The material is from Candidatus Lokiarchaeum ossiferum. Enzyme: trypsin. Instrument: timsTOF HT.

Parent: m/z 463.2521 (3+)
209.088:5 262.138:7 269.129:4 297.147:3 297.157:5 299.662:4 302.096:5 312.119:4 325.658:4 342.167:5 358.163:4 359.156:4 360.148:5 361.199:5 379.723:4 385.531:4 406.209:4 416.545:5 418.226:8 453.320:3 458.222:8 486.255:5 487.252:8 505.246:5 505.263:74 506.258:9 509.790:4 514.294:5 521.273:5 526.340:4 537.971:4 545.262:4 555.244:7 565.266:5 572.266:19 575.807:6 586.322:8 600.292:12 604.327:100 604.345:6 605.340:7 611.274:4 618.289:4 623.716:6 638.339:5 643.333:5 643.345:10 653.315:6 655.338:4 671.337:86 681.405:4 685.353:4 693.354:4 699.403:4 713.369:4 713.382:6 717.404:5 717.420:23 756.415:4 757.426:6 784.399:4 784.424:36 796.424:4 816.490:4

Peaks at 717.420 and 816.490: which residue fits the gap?
Gap: 99.070 | Match: valine (V) | Residue mass: 99.068

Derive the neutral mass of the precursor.
1386.734 Da, found by subtracting 1.00728 from the m/z and multiplying the difference by 3.

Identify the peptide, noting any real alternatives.
#1 ANKEEVIVSGVDK - confident

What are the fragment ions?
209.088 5 unassigned
262.138 7 y2
269.129 4 unassigned
297.147 3 unassigned
297.157 5 b3-NH3
299.662 4 unassigned
302.096 5 unassigned
312.119 4 unassigned
325.658 4 unassigned
342.167 5 unassigned
358.163 4 int EEV
359.156 4 int SGVD
360.148 5 unassigned
361.199 5 unassigned
379.723 4 unassigned
385.531 4 unassigned
406.209 4 unassigned
416.545 5 unassigned
418.226 8 y4
453.320 3 unassigned
458.222 8 unassigned
486.255 5 int KEEV
487.252 8 y5-H2O
505.246 5 unassigned
505.263 74 y5
506.258 9 unassigned
509.790 4 unassigned
514.294 5 unassigned
521.273 5 unassigned
526.340 4 unassigned
537.971 4 unassigned
545.262 4 unassigned
555.244 7 b5-NH3
565.266 5 unassigned
572.266 19 b5
575.807 6 unassigned
586.322 8 y6-H2O
600.292 12 unassigned
604.327 100 y6
604.345 6 unassigned
605.340 7 unassigned
611.274 4 unassigned
618.289 4 unassigned
623.716 6 unassigned
638.339 5 unassigned
643.333 5 unassigned
643.345 10 a6
653.315 6 b6-H2O
655.338 4 unassigned
671.337 86 b6
681.405 4 unassigned
685.353 4 unassigned
693.354 4 unassigned
699.403 4 y7-H2O
713.369 4 unassigned
713.382 6 unassigned
717.404 5 unassigned
717.420 23 y7
756.415 4 unassigned
757.426 6 unassigned
784.399 4 unassigned
784.424 36 b7
796.424 4 unassigned
816.490 4 y8

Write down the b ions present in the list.
b5, b6 and b7.